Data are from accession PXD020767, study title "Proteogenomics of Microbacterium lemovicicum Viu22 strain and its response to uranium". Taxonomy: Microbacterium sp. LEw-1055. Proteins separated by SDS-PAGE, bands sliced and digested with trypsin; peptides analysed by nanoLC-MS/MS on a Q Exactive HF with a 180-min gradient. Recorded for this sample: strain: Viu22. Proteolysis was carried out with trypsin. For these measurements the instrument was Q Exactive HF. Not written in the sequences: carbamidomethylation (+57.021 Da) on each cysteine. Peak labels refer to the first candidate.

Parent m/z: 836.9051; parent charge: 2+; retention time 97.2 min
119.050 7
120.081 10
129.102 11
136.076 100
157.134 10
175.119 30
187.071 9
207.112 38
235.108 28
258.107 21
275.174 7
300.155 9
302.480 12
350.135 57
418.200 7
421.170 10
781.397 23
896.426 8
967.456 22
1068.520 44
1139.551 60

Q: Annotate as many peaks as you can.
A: y1 175.119 | y6 781.397 | y7 896.426 | y8 967.456 | y9 1068.520 | y10 1139.551 | b2 235.108 | b3 350.135 | b4 421.170 | a2 207.112 | internal AD 187.071 | internal ADA 258.107 | internal DAL 300.155 | F immonium 120.081 | Y immonium 136.076

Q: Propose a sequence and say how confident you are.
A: YADALATADNIMTFR
Posterior probability: 99%

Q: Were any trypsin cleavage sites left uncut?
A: Count: 0.

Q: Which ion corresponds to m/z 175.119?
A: The peak at m/z 175.119 is y1: the last residue (R), charge 1+.

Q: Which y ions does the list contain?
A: y1, y6, y7, y8, y9 and y10.